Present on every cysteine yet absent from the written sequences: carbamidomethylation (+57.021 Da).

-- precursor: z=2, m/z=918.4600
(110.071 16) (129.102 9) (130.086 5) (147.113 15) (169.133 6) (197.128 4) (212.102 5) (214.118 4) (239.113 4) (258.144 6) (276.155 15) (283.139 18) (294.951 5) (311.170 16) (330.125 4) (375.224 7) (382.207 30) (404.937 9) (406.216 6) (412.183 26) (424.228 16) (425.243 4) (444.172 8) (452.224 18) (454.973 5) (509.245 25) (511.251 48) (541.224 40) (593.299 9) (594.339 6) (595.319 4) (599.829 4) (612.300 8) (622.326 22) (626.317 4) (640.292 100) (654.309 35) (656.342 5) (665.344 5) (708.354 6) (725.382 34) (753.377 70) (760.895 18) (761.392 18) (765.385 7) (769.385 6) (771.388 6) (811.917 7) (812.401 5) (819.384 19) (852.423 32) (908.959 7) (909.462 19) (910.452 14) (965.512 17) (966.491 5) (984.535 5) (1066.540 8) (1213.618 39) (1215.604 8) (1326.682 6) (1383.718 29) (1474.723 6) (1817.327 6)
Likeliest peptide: VNTHGIFTISTASMVEK isolated at M+1, very likely
Elemental formula: C80H131N21O26S
Monoisotopic mass: 1833.9295 Da
Taxon: Homo sapiens
Measured neutral mass: 1834.905 Da (M+1 peak)
Fragment ions:
mz,ion
147.113,y1
276.155,y2
375.224,y3
593.299,y5
765.385,y7
852.423,y8
965.512,y9
1066.540,y10
1213.618,y11
1326.682,y12
1383.718,y13
760.895,y14 2+
214.118,b2
452.224,b4
509.245,b5
622.326,b6
769.385,b7
665.344,b13 2+
129.102,y1-H2O
130.086,y1-NH3
258.144,y2-H2O
966.491,b9-NH3
656.342,b13-H2O 2+
771.388,b15-H2O 2+
424.228,a4
594.339,a6
908.959,precursor-H2O 2+
909.462,precursor-NH3 2+
110.071,immonium H
761.392,y14 2+ isotope

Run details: The sample originates from Homo sapiens. Proteolysis: trypsin. Fragmented by HCD.